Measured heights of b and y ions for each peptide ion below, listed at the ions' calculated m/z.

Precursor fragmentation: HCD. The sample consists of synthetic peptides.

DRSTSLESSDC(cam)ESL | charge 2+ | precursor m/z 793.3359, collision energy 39
132.102 43 y_1
219.134 60 y_2
272.135 14 b_2
348.177 2 y_3
359.167 6 b_3
395.190 5 b_7(2+)
438.707 2 b_8(2+)
460.215 11 b_4
508.207 2 y_4
547.247 35 b_5
660.331 57 b_6
789.374 100 b_7
876.406 22 b_8
963.438 20 b_9
1078.465 84 b_10
1238.495 5 b_11
1367.538 5 b_12

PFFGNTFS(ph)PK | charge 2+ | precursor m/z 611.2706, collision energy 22
147.113 5 y_1
244.166 20 y_2
245.128 68 b_2
392.197 16 b_3
411.164 7 y_3
449.218 3 b_4
489.210 5 y_8(2+)
558.232 4 y_4
563.261 5 b_5
659.280 5 y_5
773.323 7 y_6
830.344 34 y_7
977.413 100 y_8
1124.481 25 y_9

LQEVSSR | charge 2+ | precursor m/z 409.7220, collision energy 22
175.119 2 y_1
242.150 47 b_2
262.151 1 y_2
349.183 12 y_3
353.180 14 y_6(2+)
371.193 7 b_3
448.251 19 y_4
577.294 100 y_5
705.353 11 y_6

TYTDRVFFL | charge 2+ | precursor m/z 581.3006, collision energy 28
132.102 11 y_1
265.118 15 b_2
279.170 25 y_2
366.166 1 b_3
368.685 1 b_6(2+)
426.239 2 y_3
442.219 2 b_7(2+)
515.753 1 b_8(2+)
637.294 6 b_5
681.408 4 y_5
736.362 13 b_6
796.435 9 y_6
883.431 46 b_7
897.483 100 y_7
1030.499 17 b_8
1060.546 4 y_8

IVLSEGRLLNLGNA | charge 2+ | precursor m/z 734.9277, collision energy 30
204.098 20 y_2
213.160 100 b_2
261.119 12 y_3
326.244 12 b_3
374.203 10 y_4
413.276 3 b_4
488.246 6 y_5
491.308 2 b_9(2+)
548.330 9 b_10(2+)
604.872 3 b_11(2+)
633.382 2 b_12(2+)
678.386 2 y_13(2+)
755.441 8 b_7
868.525 10 b_8
870.516 2 y_8
927.537 21 y_9
981.609 28 b_9
1056.580 18 y_10
1095.652 34 b_10
1143.612 45 y_11
1208.736 16 b_11
1256.696 65 y_12
1265.758 20 b_12
1355.764 4 y_13

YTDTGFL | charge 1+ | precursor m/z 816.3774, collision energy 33
132.102 14 y_1
265.118 100 b_2
279.170 79 y_2
336.192 22 y_3
380.145 84 b_3
437.239 18 y_4
481.193 34 b_4
538.214 66 b_5
685.283 24 b_6

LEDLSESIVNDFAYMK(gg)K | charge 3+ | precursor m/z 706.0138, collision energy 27
147.113 16 y_1
243.134 77 b_2
342.181 4 y_4(2+)
358.161 61 b_3
389.251 32 y_2
451.234 8 y_6(2+)
471.245 16 b_4
508.747 4 y_7(2+)
520.291 49 y_3
558.277 10 b_5
565.769 9 y_8(2+)
615.303 13 y_9(2+)
671.845 3 y_10(2+)
683.354 83 y_4
687.320 12 b_6
715.361 14 y_11(2+)
754.392 92 y_5
774.352 23 b_7
779.882 11 y_12(2+)
823.398 45 y_13(2+)
879.940 13 y_14(2+)
887.436 21 b_8
901.460 45 y_6
937.454 67 y_15(2+)
986.504 11 b_9
1001.975 24 y_16(2+)
1016.487 47 y_7
1130.530 100 y_8
1215.574 23 b_11
1229.598 62 y_9
1342.682 10 y_10
1429.714 11 y_11

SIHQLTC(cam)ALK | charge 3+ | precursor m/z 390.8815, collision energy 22
147.113 19 y_1
201.123 8 b_2
233.624 3 b_4(2+)
246.136 13 y_4(2+)
260.197 15 y_2
290.166 5 b_5(2+)
296.660 11 y_5(2+)
331.234 28 y_3
338.182 9 b_3
340.690 24 b_6(2+)
353.202 1 y_6(2+)
420.705 3 b_7(2+)
456.224 3 b_8(2+)
466.241 25 b_4
485.761 70 y_8(2+)
491.265 100 y_4
542.303 16 y_9(2+)
579.325 22 b_5
592.312 44 y_5
680.373 5 b_6
705.396 4 y_6
833.455 4 y_7
911.440 2 b_8

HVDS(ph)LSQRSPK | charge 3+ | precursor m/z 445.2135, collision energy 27
147.113 50 y_1
237.135 77 b_2
244.166 32 y_2
308.182 16 y_5(2+)
351.698 58 y_6(2+)
408.240 100 y_7(2+)
545.737 42 b_9(2+)
549.253 27 y_9(2+)
594.264 21 b_10(2+)
598.787 50 y_10(2+)
615.357 40 y_5
702.389 39 y_6

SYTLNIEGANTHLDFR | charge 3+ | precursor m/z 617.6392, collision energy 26
175.119 4 y_1
251.103 36 b_2
322.187 60 y_2
352.150 37 b_3
437.214 5 y_3
451.728 5 y_7(2+)
465.234 3 b_4
487.246 2 y_8(2+)
515.757 29 y_9(2+)
550.298 7 y_4
579.277 5 b_5
580.278 57 y_10(2+)
636.820 47 y_11(2+)
687.357 9 y_5
692.361 6 b_6
693.842 100 y_12(2+)
750.384 53 y_13(2+)
788.405 4 y_6
800.908 88 y_14(2+)
902.448 7 y_7
973.485 3 y_8
1030.506 17 y_9
1159.549 15 y_10
1272.633 3 y_11
1386.676 1 y_12

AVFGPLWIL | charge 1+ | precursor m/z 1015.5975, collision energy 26
318.181 2 b_3
375.203 6 b_4
431.265 9 y_3
472.255 5 b_5
585.340 55 b_6
641.402 34 y_5
698.424 31 y_6
771.419 100 b_7
845.492 23 y_7
884.503 68 b_8

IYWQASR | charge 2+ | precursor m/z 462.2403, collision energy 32
175.119 6 y_1
262.151 3 y_2
277.155 6 b_2
324.167 3 y_5(2+)
333.188 13 y_3
461.247 28 y_4
647.326 100 y_5
810.389 34 y_6

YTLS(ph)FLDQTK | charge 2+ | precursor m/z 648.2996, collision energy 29
147.113 45 y_1
248.160 22 y_2
265.118 100 b_2
376.219 26 y_3
491.246 71 y_4
516.244 16 y_8(2+)
566.768 15 y_9(2+)
604.330 79 y_5
751.398 51 y_6
918.397 92 y_7
1031.481 24 y_8
1132.529 23 y_9

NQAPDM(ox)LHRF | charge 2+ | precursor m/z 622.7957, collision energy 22
243.109 85 b_2
314.146 62 b_3
322.187 15 y_2
466.226 15 y_7(2+)
501.745 38 y_8(2+)
540.256 23 b_9(2+)
923.404 8 b_8
931.445 100 y_7
1002.483 38 y_8